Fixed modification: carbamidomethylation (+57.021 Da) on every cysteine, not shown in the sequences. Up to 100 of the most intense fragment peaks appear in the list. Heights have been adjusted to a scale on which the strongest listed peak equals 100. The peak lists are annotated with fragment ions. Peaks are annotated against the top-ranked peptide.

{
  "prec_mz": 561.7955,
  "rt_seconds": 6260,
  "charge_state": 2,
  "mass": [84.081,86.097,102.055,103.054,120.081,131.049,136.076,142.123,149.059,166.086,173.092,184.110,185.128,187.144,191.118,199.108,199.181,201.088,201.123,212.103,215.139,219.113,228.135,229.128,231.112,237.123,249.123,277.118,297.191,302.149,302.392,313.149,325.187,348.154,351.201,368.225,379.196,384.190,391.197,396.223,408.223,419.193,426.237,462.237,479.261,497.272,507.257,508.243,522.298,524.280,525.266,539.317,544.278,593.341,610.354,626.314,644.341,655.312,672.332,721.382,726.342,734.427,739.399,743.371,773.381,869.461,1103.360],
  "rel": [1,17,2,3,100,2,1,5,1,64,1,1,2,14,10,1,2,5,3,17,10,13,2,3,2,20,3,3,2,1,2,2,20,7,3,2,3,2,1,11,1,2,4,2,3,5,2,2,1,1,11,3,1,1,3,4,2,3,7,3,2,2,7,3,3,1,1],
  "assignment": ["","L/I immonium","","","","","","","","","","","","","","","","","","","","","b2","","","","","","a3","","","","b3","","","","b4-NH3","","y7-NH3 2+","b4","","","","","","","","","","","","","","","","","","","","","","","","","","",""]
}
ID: NLPALNGHMR (medium)

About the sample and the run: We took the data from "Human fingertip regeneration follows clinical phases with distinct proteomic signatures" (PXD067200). This sample is of Homo sapiens origin. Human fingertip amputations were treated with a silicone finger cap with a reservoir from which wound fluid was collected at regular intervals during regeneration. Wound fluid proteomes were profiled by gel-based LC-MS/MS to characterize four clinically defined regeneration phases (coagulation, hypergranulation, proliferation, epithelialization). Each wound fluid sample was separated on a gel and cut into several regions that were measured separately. Sample details: material: wound fluid; clinical group: fingertip amputation wound; treatment: silicone finger cap. Digestion of the proteins employed trypsin. Instrument of acquisition: Q Exactive HF.